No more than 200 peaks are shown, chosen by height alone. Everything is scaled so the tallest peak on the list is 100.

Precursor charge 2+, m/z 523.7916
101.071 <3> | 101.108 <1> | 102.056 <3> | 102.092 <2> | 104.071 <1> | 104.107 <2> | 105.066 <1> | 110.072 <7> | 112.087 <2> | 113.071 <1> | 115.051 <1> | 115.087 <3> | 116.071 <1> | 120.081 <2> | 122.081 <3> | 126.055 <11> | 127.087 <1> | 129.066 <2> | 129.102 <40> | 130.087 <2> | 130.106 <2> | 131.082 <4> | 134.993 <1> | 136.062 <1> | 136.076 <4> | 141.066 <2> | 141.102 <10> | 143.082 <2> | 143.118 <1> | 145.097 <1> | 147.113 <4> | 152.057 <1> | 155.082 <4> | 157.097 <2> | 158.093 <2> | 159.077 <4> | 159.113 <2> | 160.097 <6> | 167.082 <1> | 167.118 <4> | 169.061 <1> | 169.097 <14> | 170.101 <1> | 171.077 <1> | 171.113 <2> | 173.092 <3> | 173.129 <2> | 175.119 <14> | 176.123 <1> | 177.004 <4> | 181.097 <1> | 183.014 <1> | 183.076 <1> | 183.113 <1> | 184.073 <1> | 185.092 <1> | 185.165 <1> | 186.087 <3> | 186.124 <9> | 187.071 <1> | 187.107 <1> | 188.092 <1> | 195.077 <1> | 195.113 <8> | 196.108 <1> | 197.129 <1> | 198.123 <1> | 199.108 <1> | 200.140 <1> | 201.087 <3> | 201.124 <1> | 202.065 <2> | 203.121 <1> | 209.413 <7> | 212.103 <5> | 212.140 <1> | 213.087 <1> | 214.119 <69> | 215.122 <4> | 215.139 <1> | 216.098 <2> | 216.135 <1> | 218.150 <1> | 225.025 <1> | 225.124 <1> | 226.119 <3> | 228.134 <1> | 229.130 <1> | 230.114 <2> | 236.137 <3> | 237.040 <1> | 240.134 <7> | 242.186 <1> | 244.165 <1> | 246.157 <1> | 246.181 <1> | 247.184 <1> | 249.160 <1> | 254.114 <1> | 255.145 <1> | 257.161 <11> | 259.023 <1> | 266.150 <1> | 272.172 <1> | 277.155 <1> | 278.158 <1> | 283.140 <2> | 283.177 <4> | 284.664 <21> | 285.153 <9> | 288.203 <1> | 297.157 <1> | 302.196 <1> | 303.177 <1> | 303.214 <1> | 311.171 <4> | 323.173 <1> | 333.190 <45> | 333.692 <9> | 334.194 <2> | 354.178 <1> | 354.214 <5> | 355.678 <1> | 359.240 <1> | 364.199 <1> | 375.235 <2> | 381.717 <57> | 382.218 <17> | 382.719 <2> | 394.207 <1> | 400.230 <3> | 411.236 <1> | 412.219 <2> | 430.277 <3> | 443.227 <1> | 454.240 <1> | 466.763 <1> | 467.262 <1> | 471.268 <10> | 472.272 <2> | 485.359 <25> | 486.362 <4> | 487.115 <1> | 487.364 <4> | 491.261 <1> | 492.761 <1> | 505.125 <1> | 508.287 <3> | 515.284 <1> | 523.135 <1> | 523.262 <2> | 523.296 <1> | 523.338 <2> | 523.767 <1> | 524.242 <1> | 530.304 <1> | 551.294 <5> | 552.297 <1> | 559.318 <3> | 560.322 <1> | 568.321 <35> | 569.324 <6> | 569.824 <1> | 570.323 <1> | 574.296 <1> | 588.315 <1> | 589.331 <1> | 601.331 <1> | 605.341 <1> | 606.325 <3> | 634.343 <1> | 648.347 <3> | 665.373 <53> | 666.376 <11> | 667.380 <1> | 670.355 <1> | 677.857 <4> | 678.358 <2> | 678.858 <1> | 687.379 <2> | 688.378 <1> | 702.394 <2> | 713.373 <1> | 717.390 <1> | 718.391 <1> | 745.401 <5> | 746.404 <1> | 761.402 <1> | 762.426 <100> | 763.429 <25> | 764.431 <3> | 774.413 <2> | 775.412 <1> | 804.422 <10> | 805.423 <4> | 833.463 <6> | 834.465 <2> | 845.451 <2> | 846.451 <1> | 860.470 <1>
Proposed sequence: GGVAPPPPQAR
Conf.: 99%
Modifications: none | Elemental formula: C46H75N15O13 | Calculated mass: 1045.5669 Da | Matched intensity: 69% | Bonds covered: 8 of 10 | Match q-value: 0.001
Marked peaks: 175.12 is y1 +R, 246.16 is y2 +A, 471.27 is y4 +PQ, 568.32 is y5 +P, 284.66 is y5^2, 665.37 is y6 +P, 333.19 is y6^2, 762.43 is y7 +P, 381.72 is y7^2, 833.46 is y8 +A, 115.05 is b2 +GG, 214.12 is b3 +V, 285.15 is b4 +A, 158.09 is y1-17, 229.13 is y2-17, 454.24 is y4-17, 551.29 is y5-17, 648.35 is y6-17, 745.40 is y7-17, 196.11 is b3-18, 364.20 is b5-18, 186.12 is a3, 257.16 is a4, 129.10 is internal-GV-28, 141.10 is internal-AP-28, 143.12 is internal-VA-28, 157.10 is internal-GV, 167.12 is internal-PP-28, 169.10 is internal-AP, 171.11 is internal-VA, 195.11 is internal-PP, 198.12 is internal-PQ-28, 226.12 is internal-PQ, 228.13 is internal-GVA, 266.15 is internal-APP, 297.16 is internal-PQA, 323.17 is internal-PPQ, 394.21 is internal-PPQA, 491.26 is internal-PPPQA, 588.32 is internal-PPPPQA, 101.07 is imm(Q), 112.09 is imm(R-17), 130.11 is internal-GV-28 13C, 170.10 is internal-AP 13C, 176.12 is y1 13C, 215.12 is b3 13C, 333.69 is y6^2 13C, 334.19 is y6^2 13C2, 382.22 is y7^2 13C, 382.72 is y7^2 13C2, 472.27 is y4 13C, 552.30 is y5-17 13C, 569.32 is y5 13C, 570.32 is y5 13C2, 666.38 is y6 13C, 667.38 is y6 13C2, 746.40 is y7-17 13C, 763.43 is y7 13C, 764.43 is y7 13C2, 834.47 is y8 13C

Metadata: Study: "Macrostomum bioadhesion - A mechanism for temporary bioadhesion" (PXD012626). The sample comes from Macrostomum lignano. Experimental condition: strain: DV1. Digestion protease: trypsin. Instrument: Q Exactive (fragmentation by HCD).